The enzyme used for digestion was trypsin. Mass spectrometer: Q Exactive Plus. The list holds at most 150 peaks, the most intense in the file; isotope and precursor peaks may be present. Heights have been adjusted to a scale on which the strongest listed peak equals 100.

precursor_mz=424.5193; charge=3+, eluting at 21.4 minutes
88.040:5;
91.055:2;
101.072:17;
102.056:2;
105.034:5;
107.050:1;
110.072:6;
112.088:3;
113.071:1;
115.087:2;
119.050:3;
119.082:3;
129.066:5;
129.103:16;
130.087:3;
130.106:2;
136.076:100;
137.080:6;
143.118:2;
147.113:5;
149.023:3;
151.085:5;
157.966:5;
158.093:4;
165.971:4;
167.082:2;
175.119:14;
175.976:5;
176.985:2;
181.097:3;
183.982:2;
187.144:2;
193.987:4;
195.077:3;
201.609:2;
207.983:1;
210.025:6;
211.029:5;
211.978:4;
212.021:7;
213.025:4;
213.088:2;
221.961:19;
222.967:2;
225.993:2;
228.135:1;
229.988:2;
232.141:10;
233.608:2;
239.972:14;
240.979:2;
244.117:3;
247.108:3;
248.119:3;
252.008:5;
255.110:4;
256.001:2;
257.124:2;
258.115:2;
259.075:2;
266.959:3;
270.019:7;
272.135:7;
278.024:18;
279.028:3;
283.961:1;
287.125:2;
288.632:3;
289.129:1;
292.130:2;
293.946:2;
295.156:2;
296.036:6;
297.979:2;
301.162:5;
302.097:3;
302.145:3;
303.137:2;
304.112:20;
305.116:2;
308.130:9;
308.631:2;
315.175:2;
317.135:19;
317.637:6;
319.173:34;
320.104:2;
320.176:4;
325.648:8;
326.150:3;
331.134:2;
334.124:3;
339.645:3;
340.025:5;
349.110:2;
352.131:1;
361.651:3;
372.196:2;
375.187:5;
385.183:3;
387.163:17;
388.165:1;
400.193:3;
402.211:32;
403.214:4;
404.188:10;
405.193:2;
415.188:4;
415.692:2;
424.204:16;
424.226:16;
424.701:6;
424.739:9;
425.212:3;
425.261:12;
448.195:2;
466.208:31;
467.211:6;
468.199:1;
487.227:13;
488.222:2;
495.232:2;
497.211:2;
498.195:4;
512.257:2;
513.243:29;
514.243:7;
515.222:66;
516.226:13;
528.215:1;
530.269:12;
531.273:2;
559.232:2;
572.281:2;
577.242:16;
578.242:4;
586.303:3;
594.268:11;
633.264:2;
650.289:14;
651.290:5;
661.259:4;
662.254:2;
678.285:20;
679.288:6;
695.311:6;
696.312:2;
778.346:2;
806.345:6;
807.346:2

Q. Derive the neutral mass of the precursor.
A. Using (m/z − 1.00728) × 3, the mass is 1270.536 Da.

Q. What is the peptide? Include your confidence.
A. DRDQYQM[+15.9949]SGR - 99%

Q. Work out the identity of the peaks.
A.
mz,ion
175.119,y1+
232.141,y2+
319.173,y3+
466.208,y4+
233.608,y4++
594.268,y5+
272.135,b2+
387.163,b3+
515.222,b4+
258.115,b4++
678.285,b5+
339.645,b5++
806.345,b6+
158.093,y1-NH3+
301.162,y3-H2O+
302.145,y3-NH3+
151.085,y3-H2O++
402.211,y4-CH4SO+
448.195,y4-H2O+
201.609,y4-CH4SO++
530.269,y5-CH4SO+
577.242,y5-NH3+
288.632,y5-H2O++
255.110,b2-NH3+
497.211,b4-H2O+
498.195,b4-NH3+
661.259,b5-NH3+
331.134,b5-NH3++
88.040,a1+
487.227,a4+
650.289,a5+
778.346,a6+
292.130,QY internal
400.193,RDQ internal
101.072,imm(Q)
112.088,imm(R-NH3)
136.076,imm(Y)
137.080,imm(Y) isotope
320.176,y3+ isotope
388.165,b3+ isotope
403.214,y4-CH4SO+ isotope
467.211,y4+ isotope
516.226,b4+ isotope
531.273,y5-CH4SO+ isotope
578.242,y5-NH3+ isotope
651.290,a5+ isotope
679.288,b5+ isotope
807.346,b6+ isotope

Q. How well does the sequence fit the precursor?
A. Compared with the calculated m/z (424.5193), the error amounts to 0.0 ppm.

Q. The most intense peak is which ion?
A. The annotation at m/z 136.076 is imm(Y), which stands for the immonium ion of tyrosine.

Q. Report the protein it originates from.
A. Oleosin 18.5 kDa (At4g25140, P29525), residues 24 to 33; number of other genes with the same peptide: 1.

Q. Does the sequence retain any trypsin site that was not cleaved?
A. Count: 1. Location: after R2.